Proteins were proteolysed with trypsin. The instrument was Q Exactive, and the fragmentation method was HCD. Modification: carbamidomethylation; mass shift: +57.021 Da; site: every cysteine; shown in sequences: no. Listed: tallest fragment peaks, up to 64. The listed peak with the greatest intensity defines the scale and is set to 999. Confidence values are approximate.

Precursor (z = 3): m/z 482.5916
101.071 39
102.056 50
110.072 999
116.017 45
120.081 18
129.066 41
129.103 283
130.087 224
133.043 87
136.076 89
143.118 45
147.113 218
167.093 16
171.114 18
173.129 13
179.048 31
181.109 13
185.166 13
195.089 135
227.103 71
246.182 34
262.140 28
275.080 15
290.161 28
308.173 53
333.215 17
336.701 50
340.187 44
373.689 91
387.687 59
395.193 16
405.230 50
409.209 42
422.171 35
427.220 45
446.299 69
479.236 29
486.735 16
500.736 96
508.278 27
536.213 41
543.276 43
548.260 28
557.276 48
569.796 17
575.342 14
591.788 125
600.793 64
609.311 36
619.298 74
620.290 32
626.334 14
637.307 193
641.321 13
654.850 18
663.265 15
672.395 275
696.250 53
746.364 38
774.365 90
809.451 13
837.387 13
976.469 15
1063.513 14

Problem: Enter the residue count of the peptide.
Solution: Its length is 14 residues.

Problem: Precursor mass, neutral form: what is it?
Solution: Neutral mass = 3 × (m/z − 1.00728) = 1444.753 Da.

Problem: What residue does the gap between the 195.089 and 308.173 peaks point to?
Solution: A gap of 113.084 fits leucine or isoleucine (L/I), residue mass 113.084.

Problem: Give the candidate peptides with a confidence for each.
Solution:
1) HGINGSAHPELSVK (prob. 0.99)

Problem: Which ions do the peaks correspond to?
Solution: 102.056 immonium E, 110.072 immonium H, 129.103 y1-H2O, 130.087 y1-NH3, 143.118 internal-GI-CO, 147.113 y1, 167.093 a2, 171.114 internal-GI, 195.089 b2, 227.103 internal-PE, 246.182 y2, 290.161 b3-H2O, 308.173 b3, 333.215 y3, 336.701 y6++, 340.187 internal-PEL, 387.687 b8++, 405.230 y7++, 427.220 internal-PELS, 446.299 y4, 479.236 b5, 500.736 b10++, 548.260 b6-H2O, 557.276 b11++, 569.796 y11++, 575.342 y5, 591.788 b12-H2O++, 600.793 b12++, 609.311 a7, 619.298 b7-H2O, 626.334 y12++, 637.307 b7, 641.321 b13-H2O++, 654.850 y13++, 672.395 y6, 774.365 b8, 809.451 y7

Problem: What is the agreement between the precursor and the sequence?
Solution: Error in ppm: +7.4 (calculated m/z 482.5880).